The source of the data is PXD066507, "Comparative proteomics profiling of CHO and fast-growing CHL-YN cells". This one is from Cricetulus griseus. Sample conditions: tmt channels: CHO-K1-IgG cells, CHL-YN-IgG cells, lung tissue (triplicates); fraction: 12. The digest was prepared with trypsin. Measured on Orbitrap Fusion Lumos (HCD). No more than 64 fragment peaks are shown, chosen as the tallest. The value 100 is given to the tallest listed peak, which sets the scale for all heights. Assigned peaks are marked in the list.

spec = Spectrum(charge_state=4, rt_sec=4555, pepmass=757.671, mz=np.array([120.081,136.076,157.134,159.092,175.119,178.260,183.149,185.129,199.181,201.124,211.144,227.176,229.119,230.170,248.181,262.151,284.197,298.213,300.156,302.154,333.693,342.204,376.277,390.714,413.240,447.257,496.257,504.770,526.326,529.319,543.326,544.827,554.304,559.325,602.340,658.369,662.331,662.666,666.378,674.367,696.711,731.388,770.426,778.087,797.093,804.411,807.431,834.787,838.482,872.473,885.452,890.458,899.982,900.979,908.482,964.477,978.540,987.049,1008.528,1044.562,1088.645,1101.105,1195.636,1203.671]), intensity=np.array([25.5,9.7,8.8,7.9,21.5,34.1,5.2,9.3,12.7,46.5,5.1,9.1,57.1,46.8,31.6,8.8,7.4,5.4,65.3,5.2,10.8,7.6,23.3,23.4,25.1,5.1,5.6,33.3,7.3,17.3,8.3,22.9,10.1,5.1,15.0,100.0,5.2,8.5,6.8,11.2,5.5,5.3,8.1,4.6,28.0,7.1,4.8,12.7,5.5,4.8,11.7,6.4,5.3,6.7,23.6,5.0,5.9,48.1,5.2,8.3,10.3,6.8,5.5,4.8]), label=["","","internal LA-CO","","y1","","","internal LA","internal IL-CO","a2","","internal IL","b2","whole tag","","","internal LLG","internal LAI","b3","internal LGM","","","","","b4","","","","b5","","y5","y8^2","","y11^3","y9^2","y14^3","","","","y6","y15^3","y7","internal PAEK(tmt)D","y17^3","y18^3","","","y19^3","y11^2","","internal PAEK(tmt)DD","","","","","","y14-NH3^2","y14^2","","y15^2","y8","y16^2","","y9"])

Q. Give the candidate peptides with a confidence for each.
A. DLAILLGMLDPAEK(tmt)DDK(tmt)GMPVTAR, 0.99

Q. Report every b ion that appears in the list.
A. b2, b3, b4 and b5.